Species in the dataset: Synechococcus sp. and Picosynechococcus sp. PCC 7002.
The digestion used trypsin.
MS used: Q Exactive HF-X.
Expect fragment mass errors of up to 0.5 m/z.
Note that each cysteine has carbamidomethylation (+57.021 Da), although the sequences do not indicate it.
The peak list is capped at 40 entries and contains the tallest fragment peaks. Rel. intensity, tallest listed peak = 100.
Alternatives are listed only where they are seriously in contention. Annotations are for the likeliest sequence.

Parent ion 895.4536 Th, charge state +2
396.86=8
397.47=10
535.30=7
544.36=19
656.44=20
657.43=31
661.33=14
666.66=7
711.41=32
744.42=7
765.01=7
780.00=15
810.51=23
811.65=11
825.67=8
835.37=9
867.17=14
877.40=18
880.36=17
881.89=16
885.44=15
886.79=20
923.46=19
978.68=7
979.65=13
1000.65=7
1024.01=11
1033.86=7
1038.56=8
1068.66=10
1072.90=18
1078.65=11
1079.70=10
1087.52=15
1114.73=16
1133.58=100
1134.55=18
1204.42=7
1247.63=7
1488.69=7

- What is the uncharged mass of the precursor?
  With 1.00728 as the proton mass, (m/z − 1.00728) × 2 = 1788.893 Da.

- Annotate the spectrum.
  b5 544.36
b6 657.43
y5 711.41
y6 810.51
prec-H2O++ 886.79
y7 923.46
b10 1079.70
y9 1133.58
y9 isotope 1134.55

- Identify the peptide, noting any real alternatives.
    [-17.0265]-QGIDFLPLLVDYEER - confident, 99%

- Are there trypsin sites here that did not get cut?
  No, none.

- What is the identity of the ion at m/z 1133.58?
  The peak at m/z 1133.58 comes from y9, that is, the last 9 residues (PLLVDYEER), charge 1+.